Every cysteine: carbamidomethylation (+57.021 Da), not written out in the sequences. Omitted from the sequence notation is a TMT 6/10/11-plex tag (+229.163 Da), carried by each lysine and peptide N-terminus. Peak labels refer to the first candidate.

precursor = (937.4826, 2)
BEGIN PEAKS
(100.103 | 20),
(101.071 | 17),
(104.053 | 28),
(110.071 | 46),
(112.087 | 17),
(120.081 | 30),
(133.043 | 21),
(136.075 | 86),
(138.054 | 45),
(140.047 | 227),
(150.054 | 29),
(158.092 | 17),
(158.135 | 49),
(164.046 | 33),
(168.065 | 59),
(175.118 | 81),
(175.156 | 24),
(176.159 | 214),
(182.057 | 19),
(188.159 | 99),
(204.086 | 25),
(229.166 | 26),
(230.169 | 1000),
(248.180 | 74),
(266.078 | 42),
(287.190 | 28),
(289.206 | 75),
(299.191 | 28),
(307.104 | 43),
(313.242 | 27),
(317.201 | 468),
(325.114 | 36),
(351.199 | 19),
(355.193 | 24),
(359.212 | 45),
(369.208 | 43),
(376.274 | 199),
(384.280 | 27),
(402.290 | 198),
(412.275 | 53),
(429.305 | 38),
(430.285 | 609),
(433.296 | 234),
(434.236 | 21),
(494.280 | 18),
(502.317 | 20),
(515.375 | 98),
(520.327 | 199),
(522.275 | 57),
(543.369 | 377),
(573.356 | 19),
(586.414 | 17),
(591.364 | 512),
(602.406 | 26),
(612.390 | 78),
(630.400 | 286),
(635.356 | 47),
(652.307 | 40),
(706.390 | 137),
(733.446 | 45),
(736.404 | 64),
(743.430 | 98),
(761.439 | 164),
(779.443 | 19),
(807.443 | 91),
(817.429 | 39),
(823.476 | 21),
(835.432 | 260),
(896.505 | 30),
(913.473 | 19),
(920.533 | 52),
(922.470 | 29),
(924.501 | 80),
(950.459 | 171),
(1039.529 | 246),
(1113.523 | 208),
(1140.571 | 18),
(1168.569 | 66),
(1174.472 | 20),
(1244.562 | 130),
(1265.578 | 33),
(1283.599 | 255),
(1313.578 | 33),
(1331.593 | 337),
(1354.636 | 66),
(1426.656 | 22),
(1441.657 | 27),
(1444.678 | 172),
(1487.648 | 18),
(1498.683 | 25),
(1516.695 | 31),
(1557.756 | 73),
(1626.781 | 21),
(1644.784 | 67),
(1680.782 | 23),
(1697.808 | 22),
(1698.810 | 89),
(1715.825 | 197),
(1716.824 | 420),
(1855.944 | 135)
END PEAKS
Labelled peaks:
- immonium M, 104.053
- immonium Y, 136.075
- cleaved tag, 230.169
- a1, 289.206
- b1, 317.201
- y1, 376.274
- a2, 402.290
- b2-H2O, 412.275
- b2, 430.285
- y2, 433.296
- y3-H2O, 502.317
- a3, 515.375
- y3, 520.327
- b3, 543.369
- y4-H2O, 573.356
- y4, 591.364
- a4, 602.406
- b4-H2O, 612.390
- b4, 630.400
- y5, 706.390
- a5, 733.446
- b5-H2O, 743.430
- b5, 761.439
- y6-H2O, 817.429
- y6, 835.432
- a6, 896.505
- b6, 924.501
- y7, 950.459
- b7, 1039.529
- y8, 1113.523
- a8, 1140.571
- b8, 1168.569
- y9, 1244.562
- b9-H2O, 1265.578
- b9, 1283.599
- y10-H2O, 1313.578
- y10, 1331.593
- b10, 1354.636
- y11-H2O, 1426.656
- b11, 1441.657
- y11, 1444.678
- b12, 1498.683
- y12, 1557.756
Call: SIISMYDEDASGK - secure
Mods: only the fixed ones
Elemental formula: C75[13C]8H134N16[15N]2O28S
Precursor error: -2.0 ppm
Matched intensity: 70%
Bond coverage: 12 of 12
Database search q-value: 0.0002
Taxon: Nematostella vectensis

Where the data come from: Origin (species): Nematostella vectensis. Cleavage enzyme: trypsin. Data acquired on Q Exactive.